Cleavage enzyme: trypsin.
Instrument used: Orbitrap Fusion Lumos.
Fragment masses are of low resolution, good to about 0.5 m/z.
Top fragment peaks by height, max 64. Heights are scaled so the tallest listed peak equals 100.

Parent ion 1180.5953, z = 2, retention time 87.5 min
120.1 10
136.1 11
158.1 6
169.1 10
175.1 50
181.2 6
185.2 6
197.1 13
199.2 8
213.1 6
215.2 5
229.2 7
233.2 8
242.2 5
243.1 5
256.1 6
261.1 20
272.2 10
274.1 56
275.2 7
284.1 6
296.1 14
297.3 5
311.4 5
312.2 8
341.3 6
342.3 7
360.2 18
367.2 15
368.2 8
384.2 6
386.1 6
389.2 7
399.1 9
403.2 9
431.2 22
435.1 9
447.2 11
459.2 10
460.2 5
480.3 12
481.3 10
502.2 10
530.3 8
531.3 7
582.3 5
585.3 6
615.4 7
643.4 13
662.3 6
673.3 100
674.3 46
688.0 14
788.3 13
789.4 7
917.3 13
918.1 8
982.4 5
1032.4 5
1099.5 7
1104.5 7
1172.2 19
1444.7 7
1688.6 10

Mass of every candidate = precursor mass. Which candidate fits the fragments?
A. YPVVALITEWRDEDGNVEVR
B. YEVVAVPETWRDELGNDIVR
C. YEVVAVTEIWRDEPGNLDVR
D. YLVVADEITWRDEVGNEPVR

Selected: A, YPVVALITEWRDEDGNVEVR.

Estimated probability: 0.99
Peak assignments: 175.1 is y1; 274.1 is y2; 403.2 is y3; 502.2 is y4; 673.3 is y6; 788.3 is y7; 917.3 is y8; 1032.4 is y9; 688.0 is y11^2+; 1099.5 is y19^2+; 261.1 is b2; 360.2 is b3; 459.2 is b4; 530.3 is b5; 643.4 is b6; 158.1 is y1-17; 256.1 is y2-18; 386.1 is y3-17; 342.3 is b3-18; 233.2 is a2; 431.2 is a4; 615.4 is a6; 674.3 is y6 iso1; 789.4 is y7 iso1